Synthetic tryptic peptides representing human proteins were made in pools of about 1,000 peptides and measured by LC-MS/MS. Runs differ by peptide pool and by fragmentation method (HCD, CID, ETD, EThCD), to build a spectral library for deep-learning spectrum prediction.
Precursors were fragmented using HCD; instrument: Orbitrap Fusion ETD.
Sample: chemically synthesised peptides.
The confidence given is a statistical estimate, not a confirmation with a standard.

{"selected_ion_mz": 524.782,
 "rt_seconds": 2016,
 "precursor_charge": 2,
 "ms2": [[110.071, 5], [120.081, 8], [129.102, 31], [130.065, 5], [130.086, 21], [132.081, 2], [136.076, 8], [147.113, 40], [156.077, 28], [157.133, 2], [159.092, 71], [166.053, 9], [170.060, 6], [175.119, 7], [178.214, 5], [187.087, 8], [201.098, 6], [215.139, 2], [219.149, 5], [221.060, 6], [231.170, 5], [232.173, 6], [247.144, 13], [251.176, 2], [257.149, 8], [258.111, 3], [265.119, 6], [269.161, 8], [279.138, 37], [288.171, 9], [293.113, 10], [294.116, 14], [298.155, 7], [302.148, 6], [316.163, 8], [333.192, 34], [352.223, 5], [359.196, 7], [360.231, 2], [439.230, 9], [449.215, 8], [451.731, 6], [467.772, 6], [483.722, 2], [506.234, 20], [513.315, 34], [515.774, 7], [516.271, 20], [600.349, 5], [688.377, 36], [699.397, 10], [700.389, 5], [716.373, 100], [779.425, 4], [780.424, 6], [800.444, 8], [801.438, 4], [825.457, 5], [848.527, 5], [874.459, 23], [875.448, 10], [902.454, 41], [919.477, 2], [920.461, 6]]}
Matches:
1. RYEGPLWK [strong, 95%]
Elemental formula: C50H73N13O12 | Share of listed intensity explained: 59% | Bonds covered: 5 of 7 | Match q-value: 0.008 | Observed mass: 1047.549 Da | Order taken from the database: R1-E3
Labelled peaks: [(129.10, "y1-H2O+"), (130.09, "y1-NH3+"), (136.08, "imm. Y"), (147.11, "y1+"), (159.09, "imm. W"), (265.12, "internal YE-CO"), (293.11, "internal YE"), (302.15, "b5++"), (316.16, "y2-NH3+"), (333.19, "y2+"), (449.22, "b3+"), (451.73, "b7++"), (506.23, "b4+"), (515.77, "precursor-H2O++"), (516.27, "precursor-NH3++"), (600.35, "y5+"), (688.38, "a6+"), (716.37, "b6+"), (874.46, "y7-H2O+"), (902.45, "b7+")]